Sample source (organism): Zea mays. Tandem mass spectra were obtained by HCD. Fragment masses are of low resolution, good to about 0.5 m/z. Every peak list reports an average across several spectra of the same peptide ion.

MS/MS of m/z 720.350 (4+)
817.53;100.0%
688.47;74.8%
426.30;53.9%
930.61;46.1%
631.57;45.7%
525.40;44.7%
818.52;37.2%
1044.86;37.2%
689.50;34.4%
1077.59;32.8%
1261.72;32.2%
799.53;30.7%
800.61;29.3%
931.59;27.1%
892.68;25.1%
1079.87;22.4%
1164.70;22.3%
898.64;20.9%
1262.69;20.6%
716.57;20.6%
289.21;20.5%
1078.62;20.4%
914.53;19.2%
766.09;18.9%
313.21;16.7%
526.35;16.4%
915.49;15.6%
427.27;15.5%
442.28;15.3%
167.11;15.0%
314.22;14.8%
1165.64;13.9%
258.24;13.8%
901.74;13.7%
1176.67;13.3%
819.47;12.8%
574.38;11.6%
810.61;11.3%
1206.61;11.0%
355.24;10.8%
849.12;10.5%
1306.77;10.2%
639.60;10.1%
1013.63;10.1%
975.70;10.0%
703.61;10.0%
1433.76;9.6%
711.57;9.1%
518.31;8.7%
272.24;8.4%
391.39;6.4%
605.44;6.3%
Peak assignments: 167.11 is b2-H2O | 272.24 is y2-NH3 | 289.21 is y2 | 313.21 is b4 | 426.30 is y3 | 427.27 is y3 M+1 | 442.28 is b5 | 525.40 is y4 | 526.35 is y4 M+1 | 605.44 is b6 | 631.57 is y15 3+ or y10 2+ | 688.47 is y5 | 689.50 is y5 M+1 | 817.53 is y6 | 818.52 is y6 M+1 | 849.12 is b16-H2O 2+ | 892.68 is b17-H2O 2+ | 901.74 is b17 2+ | 930.61 is y7 | 931.59 is y7 M+1 | 1044.86 is y17 2+ | 1077.59 is y8 | 1078.62 is y8 M+1 | 1164.70 is y9 | 1165.64 is y9 M+1 | 1261.72 is y10 | 1262.69 is y10 M+1 | 1306.77 is b12
Assignment: SPGAEYDAPVRYPDVPSFLEYVHNR
Posterior probability: 0.99
Modified residues: none; Chemical formula: C131H188N34O40; Calculated monoisotopic mass: 2877.3722 Da; Share of listed intensity explained: 70%; Order taken from the database: S1-A4, D7-A8, P9-Y12, P13-V15, N24-R25